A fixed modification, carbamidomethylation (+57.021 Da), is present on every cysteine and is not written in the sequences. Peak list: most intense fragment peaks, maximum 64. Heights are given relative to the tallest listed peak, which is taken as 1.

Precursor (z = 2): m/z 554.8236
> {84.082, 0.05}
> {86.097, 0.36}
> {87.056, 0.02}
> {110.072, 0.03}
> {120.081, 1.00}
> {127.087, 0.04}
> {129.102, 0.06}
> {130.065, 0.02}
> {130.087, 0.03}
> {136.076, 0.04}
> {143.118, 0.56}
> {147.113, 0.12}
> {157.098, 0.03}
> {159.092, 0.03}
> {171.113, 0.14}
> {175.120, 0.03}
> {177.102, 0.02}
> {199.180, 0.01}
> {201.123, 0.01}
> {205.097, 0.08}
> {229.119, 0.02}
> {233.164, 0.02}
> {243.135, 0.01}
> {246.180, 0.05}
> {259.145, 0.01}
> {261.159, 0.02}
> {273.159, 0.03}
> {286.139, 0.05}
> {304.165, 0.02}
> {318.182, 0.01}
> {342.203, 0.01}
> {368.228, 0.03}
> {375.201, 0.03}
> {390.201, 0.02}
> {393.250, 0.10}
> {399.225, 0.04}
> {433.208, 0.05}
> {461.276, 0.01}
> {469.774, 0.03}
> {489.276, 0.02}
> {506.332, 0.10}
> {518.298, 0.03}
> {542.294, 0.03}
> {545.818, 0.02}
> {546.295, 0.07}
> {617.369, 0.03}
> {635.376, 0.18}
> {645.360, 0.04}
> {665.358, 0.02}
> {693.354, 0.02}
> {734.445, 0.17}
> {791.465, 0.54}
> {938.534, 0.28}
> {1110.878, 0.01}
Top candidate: GLFGVELFVK, 99%
Modified residues: none; Molecular formula: C55H85N11O13; Calculated monoisotopic mass: 1107.6328 Da; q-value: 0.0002; Neutral mass: 1107.633 Da
Explained peaks: 84.082 [imm K-NH3]; 86.097 [imm L/I]; 120.081 [imm F]; 129.102 [y(1)-H2O]; 130.087 [y(1)-NH3]; 143.118 [a(2)]; 147.113 [y(1)]; 157.098 [int GV]; 171.113 [b(2)]; 177.102 [int FG-CO]; 201.123 [int VE-CO]; 205.097 [int FG]; 229.119 [int VE]; 233.164 [int LF-CO]; 243.135 [int EL]; 246.180 [y(2)]; 261.159 [int LF]; 286.139 [int GVE]; 304.165 [int FGV]; 318.182 [b(3)]; 342.203 [int VEL]; 375.201 [b(4)]; 390.201 [int ELF]; 393.250 [y(3)]; 399.225 [int GVEL]; 433.208 [int FGVE]; 469.774 [y(8)++]; 506.332 [y(4)]; 545.818 [prec-H2O++]; 617.369 [y(5)-H2O]; 635.376 [y(5)]; 734.445 [y(6)]; 791.465 [y(7)]; 938.534 [y(8)]

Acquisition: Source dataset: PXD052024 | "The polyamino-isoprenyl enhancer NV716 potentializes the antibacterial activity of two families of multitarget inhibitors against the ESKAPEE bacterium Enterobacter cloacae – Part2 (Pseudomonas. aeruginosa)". The biological source of the sample is Pseudomonas aeruginosa BWHPSA046. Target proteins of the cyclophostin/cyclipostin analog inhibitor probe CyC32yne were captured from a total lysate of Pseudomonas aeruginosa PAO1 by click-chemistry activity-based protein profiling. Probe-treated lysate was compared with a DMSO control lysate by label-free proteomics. The sample: strain: PAO1; material: total cell lysate; extract: streptavidin enrichment of desthiobiotin-clicked proteins. enzyme=trypsin. Data were collected on Q Exactive Plus. Peaks come from MaxQuant's processed lists, in which most multiply charged fragments are given as 1+.